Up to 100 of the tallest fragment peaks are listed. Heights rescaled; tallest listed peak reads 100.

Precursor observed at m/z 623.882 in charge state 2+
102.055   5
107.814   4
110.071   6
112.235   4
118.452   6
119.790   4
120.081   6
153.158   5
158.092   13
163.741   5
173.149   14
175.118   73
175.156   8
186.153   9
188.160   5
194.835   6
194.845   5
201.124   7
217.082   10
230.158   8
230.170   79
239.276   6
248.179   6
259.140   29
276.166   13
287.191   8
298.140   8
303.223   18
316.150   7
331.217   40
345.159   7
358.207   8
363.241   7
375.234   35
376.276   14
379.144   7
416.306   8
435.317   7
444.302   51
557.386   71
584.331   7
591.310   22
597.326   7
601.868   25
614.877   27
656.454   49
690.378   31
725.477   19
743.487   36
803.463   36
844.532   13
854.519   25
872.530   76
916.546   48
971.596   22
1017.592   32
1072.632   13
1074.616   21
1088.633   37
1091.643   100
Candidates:
1. [+229.1629]-TLLVSEVTR (confidence 99%)
PTMs: a TMT 6/10/11-plex tag on the N-terminus
Formula: C52[13C]4H100N13[15N]O17
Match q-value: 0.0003
Fragment assignments:
102.06	imm(E)
158.09	y1-NH3
175.12	y1
201.12	int VT
217.08	int SE
230.17	tag ion
259.14	y2-NH3
276.17	y2
298.14	int VSE-H2O
303.22	a1
316.15	int VSE
331.22	b1
358.21	y3-NH3
375.23	y3
416.31	a2
444.30	b2
557.39	b3
591.31	y5
614.88	precursor-H2O^2
656.45	b4
690.38	y6
725.48	b5-H2O
743.49	b5
803.46	y7
844.53	a6
854.52	b6-H2O
872.53	b6
916.55	y8
971.60	b7

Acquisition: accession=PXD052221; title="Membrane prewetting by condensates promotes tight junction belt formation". The sample was sourced from Canis lupus familiaris. Time-resolved APEX2 proximity proteomics of ZO-1 in MDCK-II cells after a calcium switch, to follow how tight junction composition changes during belt assembly. Samples are compared with the calcium-depleted state (time zero) using TMT10plex labelling. Sample details: strain: MDCK-II. For digestion, trypsin was used. Measured on Orbitrap Fusion Lumos.